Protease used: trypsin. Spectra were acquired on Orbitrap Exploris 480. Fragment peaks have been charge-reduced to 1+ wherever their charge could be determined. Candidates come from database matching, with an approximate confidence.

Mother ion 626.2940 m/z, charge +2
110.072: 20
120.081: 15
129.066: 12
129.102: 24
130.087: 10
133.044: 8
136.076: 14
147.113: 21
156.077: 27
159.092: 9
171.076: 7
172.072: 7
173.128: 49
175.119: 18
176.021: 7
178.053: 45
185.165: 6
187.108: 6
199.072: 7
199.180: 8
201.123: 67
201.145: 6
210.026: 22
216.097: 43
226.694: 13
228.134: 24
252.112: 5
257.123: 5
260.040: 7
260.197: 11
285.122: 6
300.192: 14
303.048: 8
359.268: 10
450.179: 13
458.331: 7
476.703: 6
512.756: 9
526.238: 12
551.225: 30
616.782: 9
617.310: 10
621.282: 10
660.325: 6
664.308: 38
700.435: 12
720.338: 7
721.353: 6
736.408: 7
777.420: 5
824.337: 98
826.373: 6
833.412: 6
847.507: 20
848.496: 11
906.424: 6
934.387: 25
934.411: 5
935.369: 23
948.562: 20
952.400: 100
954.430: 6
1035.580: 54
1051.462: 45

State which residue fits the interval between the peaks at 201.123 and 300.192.
Subtraction gives 99.069, which matches the residue mass of valine (V) (99.068).

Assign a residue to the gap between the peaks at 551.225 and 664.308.
The separation is 113.083, consistent with leucine or isoleucine (L/I) at residue mass 113.084.

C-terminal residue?
It is arginine (R).

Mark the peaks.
{"immonium C(cam)": 133.044, "a2": 173.128, "y1": 175.119, "b2": 201.123, "internal VQ": 228.134, "b3": 300.192, "y3": 450.179, "y7^2": 476.703, "y8^2": 526.238, "y4": 551.225, "y5": 664.308, "y6": 824.337, "y7-18": 934.387, "y7-17": 935.369, "y7": 952.400, "y8": 1051.462}

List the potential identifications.
SLVQC[+57.0215]LTC[+57.0215]DR
Match confidence: secure, 99%

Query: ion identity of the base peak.
At m/z 952.400: y7, corresponding to the last 7 residues (QCLTCDR), charge 1+.